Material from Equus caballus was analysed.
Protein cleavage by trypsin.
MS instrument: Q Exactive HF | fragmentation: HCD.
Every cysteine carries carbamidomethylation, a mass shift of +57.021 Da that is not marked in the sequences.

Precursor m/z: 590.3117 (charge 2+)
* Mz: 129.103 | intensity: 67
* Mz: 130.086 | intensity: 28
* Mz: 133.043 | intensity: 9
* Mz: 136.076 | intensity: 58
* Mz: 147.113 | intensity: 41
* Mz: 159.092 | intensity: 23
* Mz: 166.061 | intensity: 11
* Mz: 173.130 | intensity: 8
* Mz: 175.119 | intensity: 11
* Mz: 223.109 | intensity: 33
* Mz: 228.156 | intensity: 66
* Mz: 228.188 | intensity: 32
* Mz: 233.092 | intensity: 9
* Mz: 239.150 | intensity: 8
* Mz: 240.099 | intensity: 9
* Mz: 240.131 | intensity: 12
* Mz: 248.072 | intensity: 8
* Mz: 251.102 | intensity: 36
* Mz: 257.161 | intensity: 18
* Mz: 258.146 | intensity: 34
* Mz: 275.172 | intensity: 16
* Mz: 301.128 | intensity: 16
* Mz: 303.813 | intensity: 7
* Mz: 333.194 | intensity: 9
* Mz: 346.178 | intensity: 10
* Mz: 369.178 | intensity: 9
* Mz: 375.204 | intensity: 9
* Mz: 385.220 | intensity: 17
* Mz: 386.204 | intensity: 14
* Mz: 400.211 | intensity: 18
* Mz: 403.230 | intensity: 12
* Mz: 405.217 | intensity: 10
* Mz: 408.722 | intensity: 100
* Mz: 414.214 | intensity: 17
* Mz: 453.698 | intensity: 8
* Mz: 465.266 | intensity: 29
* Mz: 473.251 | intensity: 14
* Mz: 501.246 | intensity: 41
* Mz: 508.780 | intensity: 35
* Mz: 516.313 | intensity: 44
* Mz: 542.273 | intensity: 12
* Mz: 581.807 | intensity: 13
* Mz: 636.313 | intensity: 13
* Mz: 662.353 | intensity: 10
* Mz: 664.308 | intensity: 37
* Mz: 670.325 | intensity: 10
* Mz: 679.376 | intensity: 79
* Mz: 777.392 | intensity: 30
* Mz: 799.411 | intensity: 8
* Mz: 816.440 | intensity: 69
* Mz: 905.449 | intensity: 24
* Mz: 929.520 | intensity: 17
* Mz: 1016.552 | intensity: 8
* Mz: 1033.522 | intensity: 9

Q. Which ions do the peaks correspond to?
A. {"147.113": "y1 +K", "275.172": "y2 +Q", "403.230": "y3 +Q", "516.313": "y4 +I", "679.376": "y5 +Y", "816.440": "y6 +H", "408.722": "y6^2+", "929.520": "y7 +I", "465.266": "y7^2+", "1016.552": "y8 +S", "508.780": "y8^2+", "251.102": "b2 +YS", "501.246": "b4 +IH", "664.308": "b5 +Y", "777.392": "b6 +I", "905.449": "b7 +Q", "129.103": "y1-H2O", "130.086": "y1-NH3", "257.161": "y2-H2O", "258.146": "y2-NH3", "385.220": "y3-H2O", "386.204": "y3-NH3", "662.353": "y5-NH3", "799.411": "y6-NH3", "400.211": "y6-NH3^2+", "233.092": "b2-H2O", "346.178": "b3-H2O", "223.109": "a2", "473.251": "a4", "636.313": "a5", "301.128": "internal HY", "414.214": "internal IHY", "542.273": "internal HYIQ", "136.076": "immonium Y"}

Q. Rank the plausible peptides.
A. {"YSIHYIQQK": "firm"}

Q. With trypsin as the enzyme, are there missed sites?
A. Zero missed sites.

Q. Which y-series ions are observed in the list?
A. y1, y2, y3, y4, y5, y6, y7 and y8.